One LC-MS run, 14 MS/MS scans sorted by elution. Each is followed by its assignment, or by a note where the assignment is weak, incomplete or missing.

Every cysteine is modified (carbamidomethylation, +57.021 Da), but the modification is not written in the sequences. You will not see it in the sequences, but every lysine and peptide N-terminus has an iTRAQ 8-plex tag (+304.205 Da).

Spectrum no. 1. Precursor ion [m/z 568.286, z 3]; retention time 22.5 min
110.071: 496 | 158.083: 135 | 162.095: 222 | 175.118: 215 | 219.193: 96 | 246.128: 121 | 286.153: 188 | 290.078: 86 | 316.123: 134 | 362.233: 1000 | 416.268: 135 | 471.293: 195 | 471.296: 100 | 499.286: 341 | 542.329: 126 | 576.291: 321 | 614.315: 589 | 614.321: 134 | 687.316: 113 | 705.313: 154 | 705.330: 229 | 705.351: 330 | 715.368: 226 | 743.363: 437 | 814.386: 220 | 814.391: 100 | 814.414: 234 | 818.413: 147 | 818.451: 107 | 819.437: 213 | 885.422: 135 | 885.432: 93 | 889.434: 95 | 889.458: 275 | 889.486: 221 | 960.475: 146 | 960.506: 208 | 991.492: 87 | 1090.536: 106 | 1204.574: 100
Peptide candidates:
- GHDEAALECLQR	high, 99%
Formula: C63[13C]7H115N22[15N]O24S; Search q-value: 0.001; Neutral mass: 1701.836 Da
Ion assignments:
mz,ion
110.071,imm(H)
175.118,y1
286.153,y2-NH3
290.078,internal EC
362.233,b1
416.268,y3
471.296,a2
499.286,b2
576.291,y4
614.321,b3
687.316,y5-H2O
705.330,y5
715.368,a4
743.363,b4
814.391,b5
818.413,y6
885.432,b6
889.458,y7
960.506,y8
1204.574,y10

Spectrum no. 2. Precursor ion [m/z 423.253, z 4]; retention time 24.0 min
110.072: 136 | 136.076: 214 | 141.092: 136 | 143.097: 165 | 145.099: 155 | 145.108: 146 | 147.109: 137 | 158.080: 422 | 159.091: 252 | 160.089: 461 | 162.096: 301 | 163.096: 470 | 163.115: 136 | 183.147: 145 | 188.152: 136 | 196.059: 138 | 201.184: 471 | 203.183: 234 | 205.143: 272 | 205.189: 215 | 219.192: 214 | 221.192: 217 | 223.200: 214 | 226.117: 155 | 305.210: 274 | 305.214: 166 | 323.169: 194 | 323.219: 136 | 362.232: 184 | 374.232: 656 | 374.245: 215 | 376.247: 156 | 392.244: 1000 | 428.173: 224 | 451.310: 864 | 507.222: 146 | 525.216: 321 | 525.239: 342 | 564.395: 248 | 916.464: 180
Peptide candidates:
- SPPQSDPILK	fairly high, 90%
Formula: C62[13C]14H128N18[15N]2O22; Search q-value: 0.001; Neutral mass: 1688.983 Da
Ion assignments:
mz,ion
305.214,tag ion
323.169,internal PPQ
392.244,b1
451.310,y1
564.395,y2
916.464,b6

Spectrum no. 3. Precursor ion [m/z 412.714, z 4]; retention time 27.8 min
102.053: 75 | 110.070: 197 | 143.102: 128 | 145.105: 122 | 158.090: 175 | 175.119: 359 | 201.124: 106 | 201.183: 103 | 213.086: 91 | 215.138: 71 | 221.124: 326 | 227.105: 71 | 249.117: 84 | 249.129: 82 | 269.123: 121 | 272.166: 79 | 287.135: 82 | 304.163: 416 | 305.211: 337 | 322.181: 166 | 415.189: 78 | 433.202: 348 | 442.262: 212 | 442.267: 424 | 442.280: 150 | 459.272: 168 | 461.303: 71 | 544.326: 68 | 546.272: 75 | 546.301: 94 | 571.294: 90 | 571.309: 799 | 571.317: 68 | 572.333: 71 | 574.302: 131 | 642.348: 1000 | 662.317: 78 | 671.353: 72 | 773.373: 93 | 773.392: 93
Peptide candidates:
- HEAMITDLEER	high, 99%
Formula: C62[13C]7H114N19[15N]O24S; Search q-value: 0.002; Neutral mass: 1646.827 Da
Ion assignments:
mz,ion
102.053,imm(E)
110.070,imm(H)
158.090,y1-NH3
175.119,y1
215.138,internal IT
287.135,y2-NH3
304.163,y2
305.211,tag ion
415.189,y3-H2O
433.202,y3
442.267,b1
571.317,b2
642.348,b3
773.392,b4

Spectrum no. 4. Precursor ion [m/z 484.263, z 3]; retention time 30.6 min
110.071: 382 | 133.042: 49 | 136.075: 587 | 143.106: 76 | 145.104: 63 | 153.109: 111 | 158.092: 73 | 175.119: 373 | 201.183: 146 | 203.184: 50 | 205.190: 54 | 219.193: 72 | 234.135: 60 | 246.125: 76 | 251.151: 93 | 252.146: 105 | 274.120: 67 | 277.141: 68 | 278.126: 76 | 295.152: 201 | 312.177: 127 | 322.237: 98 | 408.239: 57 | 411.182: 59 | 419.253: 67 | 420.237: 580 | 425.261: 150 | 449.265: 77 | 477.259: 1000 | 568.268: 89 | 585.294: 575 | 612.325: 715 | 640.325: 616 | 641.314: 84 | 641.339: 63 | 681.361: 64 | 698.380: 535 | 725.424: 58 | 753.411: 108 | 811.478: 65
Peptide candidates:
- DGYILCLHR	high, 99%
Formula: C57[13C]7H103N18[15N]O17S; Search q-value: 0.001; Neutral mass: 1449.767 Da
Ion assignments:
mz,ion
110.071,imm(H)
133.042,imm(C(cam))
136.075,imm(Y)
158.092,y1-NH3
175.119,y1
246.125,internal LC-CO
251.151,internal LH
274.120,internal LC
295.152,y2-NH3
312.177,y2
408.239,y3-NH3
411.182,internal CLH
420.237,b1
425.261,y3
449.265,a2
477.259,b2
568.268,y4-NH3
585.294,y4
612.325,a3
640.325,b3
681.361,y5-NH3
698.380,y5
753.411,b4

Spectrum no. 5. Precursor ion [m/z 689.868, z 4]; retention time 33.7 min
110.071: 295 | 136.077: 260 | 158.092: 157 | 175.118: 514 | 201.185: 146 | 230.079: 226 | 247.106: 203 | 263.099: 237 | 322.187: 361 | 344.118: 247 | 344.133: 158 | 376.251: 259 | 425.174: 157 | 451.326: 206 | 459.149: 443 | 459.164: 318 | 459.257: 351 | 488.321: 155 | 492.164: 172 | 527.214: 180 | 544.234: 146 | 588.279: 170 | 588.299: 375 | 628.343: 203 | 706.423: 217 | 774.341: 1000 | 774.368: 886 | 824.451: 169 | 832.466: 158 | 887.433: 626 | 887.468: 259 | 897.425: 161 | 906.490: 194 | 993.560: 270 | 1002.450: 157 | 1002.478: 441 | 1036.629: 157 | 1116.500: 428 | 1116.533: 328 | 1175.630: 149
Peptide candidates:
- AHLQGPAGASVSGPQTSEAFAITVR	low, 60%
Neutral mass: 2755.443 Da
Ion assignments:
mz,ion
110.071,imm(H)
158.092,y1-NH3
175.118,y1
376.251,b1
488.321,y4
706.423,y6
906.490,y8

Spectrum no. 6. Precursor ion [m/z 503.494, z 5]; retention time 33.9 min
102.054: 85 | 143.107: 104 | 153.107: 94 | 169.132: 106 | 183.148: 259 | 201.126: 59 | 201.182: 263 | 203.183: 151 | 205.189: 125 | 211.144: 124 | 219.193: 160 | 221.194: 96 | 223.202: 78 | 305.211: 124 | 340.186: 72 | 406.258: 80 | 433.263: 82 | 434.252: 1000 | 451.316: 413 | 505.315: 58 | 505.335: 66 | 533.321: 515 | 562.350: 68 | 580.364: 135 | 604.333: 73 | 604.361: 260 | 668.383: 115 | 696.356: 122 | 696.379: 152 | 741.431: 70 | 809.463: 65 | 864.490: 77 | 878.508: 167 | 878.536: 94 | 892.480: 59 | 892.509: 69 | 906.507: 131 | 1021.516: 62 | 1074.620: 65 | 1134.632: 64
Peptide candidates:
- EVAPLEAERPLPVEVEK	fairly high, 90%
Formula: C99[13C]14H189N27[15N]2O34; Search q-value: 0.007; Neutral mass: 2512.434 Da
Ion assignments:
mz,ion
102.054,imm(E)
183.148,internal PL-CO
211.144,internal PL
305.211,tag ion
340.186,internal PLE
406.258,a1
434.252,b1
451.316,y1
505.335,a2
533.321,b2
562.350,y2-H2O
580.364,y2
604.361,b3
741.431,y10-H2O 2+

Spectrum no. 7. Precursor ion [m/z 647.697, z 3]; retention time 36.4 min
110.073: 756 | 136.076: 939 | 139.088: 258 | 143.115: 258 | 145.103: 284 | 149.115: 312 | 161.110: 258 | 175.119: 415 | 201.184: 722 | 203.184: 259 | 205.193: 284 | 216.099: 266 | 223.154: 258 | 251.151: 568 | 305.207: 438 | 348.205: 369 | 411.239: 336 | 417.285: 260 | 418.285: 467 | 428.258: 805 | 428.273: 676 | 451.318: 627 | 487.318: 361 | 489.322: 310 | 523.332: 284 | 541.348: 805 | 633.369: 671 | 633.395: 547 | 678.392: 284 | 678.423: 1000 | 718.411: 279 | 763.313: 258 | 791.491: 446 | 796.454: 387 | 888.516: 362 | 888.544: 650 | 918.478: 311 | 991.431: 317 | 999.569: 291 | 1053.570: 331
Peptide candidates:
- LSQYQEPIHLPGVR	high, 99%
Formula: C81[13C]7H141N24[15N]O24; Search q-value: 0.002; Neutral mass: 1940.069 Da
Ion assignments:
mz,ion
110.073,imm(H)
136.076,imm(Y)
175.119,y1
216.099,internal SQ
251.151,internal IH
348.205,internal PIH
411.239,y4-NH3
428.258,y4
487.318,b2-H2O
541.348,y5
633.395,b3
791.491,y7
796.454,b4
888.544,y8
999.569,y9-H2O
1053.570,b6

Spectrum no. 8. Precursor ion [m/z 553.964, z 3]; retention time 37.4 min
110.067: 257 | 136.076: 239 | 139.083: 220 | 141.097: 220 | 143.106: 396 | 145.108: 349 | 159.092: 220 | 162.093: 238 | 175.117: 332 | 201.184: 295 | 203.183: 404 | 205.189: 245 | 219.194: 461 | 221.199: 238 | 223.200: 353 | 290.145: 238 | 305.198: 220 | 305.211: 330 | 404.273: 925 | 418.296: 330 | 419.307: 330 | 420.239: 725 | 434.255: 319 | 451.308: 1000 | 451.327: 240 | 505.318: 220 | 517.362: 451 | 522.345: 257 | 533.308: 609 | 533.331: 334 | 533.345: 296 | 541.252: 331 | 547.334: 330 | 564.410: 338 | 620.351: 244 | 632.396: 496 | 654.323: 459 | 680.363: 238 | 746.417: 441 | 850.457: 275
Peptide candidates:
- DIVNM(ox)LLNHDR	high, 99%
Formula: C63[13C]7H118N21[15N]O22S; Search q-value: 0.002; Neutral mass: 1658.870 Da
Ion assignments:
mz,ion
175.117,y1
290.145,y2
305.211,tag ion
420.239,b1
533.331,b2
541.252,y4
632.396,b3
654.323,y5
850.457,y7-CH4SO

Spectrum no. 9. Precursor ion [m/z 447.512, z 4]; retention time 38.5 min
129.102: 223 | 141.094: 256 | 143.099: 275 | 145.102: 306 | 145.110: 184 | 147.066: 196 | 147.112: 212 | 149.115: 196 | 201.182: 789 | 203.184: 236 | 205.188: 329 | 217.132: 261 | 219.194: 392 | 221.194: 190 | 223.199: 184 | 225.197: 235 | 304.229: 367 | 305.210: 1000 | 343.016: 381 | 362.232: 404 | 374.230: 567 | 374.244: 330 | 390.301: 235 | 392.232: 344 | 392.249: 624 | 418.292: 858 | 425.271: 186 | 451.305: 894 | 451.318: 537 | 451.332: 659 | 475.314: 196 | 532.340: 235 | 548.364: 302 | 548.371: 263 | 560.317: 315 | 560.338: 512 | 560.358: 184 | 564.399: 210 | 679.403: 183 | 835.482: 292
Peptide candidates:
- SPAFQLFGSPK	fairly high, 90%
Formula: C70[13C]14H131N19[15N]2O21; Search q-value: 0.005; Neutral mass: 1786.019 Da
Ion assignments:
mz,ion
392.249,b1
451.318,y1
532.340,a3
548.371,y2
560.338,b3

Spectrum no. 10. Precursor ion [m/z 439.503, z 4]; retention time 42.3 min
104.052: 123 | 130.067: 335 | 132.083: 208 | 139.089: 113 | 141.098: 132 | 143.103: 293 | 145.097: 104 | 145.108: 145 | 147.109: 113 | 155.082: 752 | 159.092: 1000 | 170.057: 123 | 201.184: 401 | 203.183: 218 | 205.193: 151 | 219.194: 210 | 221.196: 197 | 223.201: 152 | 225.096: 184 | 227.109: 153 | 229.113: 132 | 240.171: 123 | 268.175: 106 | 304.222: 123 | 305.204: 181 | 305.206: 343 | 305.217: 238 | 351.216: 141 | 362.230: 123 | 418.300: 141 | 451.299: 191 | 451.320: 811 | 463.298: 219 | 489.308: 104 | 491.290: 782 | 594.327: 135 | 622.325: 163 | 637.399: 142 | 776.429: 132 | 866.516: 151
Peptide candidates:
- WMPGITQWK	high, 99%
Formula: C69[13C]14H127N19[15N]2O18S; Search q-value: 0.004; Neutral mass: 1753.983 Da
Ion assignments:
mz,ion
104.052,imm(M)
159.092,imm(W)
451.320,y1
463.298,a1
491.290,b1
594.327,a2
622.325,b2
637.399,y2
866.516,y4

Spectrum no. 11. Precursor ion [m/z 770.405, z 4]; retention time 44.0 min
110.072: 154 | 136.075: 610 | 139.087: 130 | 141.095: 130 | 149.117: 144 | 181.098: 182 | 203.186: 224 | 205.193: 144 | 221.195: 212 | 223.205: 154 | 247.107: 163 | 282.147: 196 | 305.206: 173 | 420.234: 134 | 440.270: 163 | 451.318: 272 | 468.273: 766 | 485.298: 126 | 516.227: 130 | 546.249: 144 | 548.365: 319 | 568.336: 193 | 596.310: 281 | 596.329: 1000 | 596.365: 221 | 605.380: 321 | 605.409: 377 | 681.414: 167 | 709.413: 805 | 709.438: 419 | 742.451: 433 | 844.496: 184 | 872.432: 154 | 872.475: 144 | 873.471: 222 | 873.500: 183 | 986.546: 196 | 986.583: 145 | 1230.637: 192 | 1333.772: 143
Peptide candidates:
- YQLYTGAEPTTSEFTVLMHGPK	high, 99%
Formula: C126[13C]14H216N32[15N]2O41S; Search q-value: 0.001; Neutral mass: 3077.591 Da
Ion assignments:
mz,ion
110.072,imm(H)
136.075,imm(Y)
451.318,y1
468.273,b1
516.227,internal PTTSE
548.365,y2
568.336,a2
596.329,b2
605.380,y3
681.414,a3
709.413,b3
742.451,y4
872.475,b4
873.500,y5
986.583,y6
1230.637,b8
1333.772,y9

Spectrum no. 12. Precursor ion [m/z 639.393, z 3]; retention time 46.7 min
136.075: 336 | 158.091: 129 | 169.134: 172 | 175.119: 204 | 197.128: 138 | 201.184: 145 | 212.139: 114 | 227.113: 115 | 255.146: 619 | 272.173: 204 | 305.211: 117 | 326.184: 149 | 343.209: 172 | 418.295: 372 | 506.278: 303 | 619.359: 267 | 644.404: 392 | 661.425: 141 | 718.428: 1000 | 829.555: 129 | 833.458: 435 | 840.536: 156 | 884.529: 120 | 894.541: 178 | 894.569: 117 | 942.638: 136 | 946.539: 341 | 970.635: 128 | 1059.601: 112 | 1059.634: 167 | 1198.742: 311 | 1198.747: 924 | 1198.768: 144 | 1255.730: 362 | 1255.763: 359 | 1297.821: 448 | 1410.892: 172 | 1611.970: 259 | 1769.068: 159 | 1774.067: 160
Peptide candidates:
- LSRPVILDVLYAPR	high, 99%
Formula: C82[13C]7H150N23[15N]O22; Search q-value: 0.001; Neutral mass: 1915.157 Da
Ion assignments:
mz,ion
136.075,imm(Y)
158.091,y1-NH3
169.134,internal PV-CO
175.119,y1
197.128,internal PV
255.146,y2-NH3
272.173,y2
305.211,tag ion
326.184,y3-NH3
343.209,y3
418.295,b1
506.278,y4
619.359,y5
644.404,b3-NH3
661.425,b3
718.428,y6
833.458,y7
840.536,b5-NH3
942.638,a6
946.539,y8
970.635,b6
1059.634,y9
1198.747,b8
1255.730,y11
1297.821,b9
1410.892,b10

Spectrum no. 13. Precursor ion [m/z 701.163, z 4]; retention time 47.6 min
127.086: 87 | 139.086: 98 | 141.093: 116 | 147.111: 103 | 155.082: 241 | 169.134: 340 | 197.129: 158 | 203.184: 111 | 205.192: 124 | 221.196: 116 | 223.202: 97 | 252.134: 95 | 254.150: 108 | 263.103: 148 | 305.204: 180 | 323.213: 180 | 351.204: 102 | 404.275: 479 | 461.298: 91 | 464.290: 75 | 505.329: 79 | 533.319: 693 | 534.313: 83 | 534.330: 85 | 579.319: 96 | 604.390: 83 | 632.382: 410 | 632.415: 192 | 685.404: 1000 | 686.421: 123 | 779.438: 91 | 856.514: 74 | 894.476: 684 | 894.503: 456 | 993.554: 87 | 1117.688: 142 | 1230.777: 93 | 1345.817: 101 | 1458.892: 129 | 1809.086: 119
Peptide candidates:
- VEVFDVPGPVLDLKPVVTNR	high, 99%
Formula: C115[13C]14H213N31[15N]2O35; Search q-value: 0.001; Neutral mass: 2800.623 Da
Ion assignments:
mz,ion
127.086,internal PG-CO
155.082,internal PG
169.134,internal VP-CO
197.129,internal VP
252.134,internal PGP
254.150,internal VPG
263.103,internal FD
404.275,b1
505.329,a2
533.319,b2
604.390,a3
632.382,b3
685.404,y6
856.514,y13 2+
894.476,b5
993.554,b6
1117.688,y7
1230.777,y8
1345.817,y9
1458.892,y10
1809.086,y14

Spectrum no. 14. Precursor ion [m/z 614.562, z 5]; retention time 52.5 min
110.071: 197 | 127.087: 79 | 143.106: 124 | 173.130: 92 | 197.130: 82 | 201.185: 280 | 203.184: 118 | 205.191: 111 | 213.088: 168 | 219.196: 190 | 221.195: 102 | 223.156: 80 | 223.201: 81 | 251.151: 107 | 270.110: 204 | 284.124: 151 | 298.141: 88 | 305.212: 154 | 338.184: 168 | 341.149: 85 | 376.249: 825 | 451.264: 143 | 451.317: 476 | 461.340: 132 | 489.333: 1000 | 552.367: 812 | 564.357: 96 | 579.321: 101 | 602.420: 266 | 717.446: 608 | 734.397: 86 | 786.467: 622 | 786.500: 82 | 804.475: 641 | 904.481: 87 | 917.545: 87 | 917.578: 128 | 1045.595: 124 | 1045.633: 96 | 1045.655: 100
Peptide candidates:
- ALLDSLQLGPDALTVHLINEVTK	fairly high, 90%
Formula: C124[13C]14H234N34[15N]2O41; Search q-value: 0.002; Neutral mass: 3067.774 Da
Ion assignments:
mz,ion
110.071,imm(H)
213.088,internal PD
223.156,internal HL-CO
251.151,internal HL
270.110,internal GPD
284.124,internal PDA
305.212,tag ion
338.184,internal TVH
376.249,b1
451.264,internal LTVH
451.317,y1
461.340,a2
489.333,b2
552.367,y2
602.420,b3
717.446,b4
786.467,b5-H2O
804.475,b5
917.545,b6
1045.633,b7

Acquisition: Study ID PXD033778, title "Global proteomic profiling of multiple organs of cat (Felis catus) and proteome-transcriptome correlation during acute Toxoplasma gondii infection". The sample is from Felis catus. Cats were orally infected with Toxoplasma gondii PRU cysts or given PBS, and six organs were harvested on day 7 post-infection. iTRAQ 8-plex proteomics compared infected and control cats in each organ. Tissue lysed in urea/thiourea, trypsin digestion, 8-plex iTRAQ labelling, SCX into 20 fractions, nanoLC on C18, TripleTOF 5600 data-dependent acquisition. Experimental condition: time: 7 days post-infection. The protease here was trypsin. Note that the instrument was TripleTOF 5600.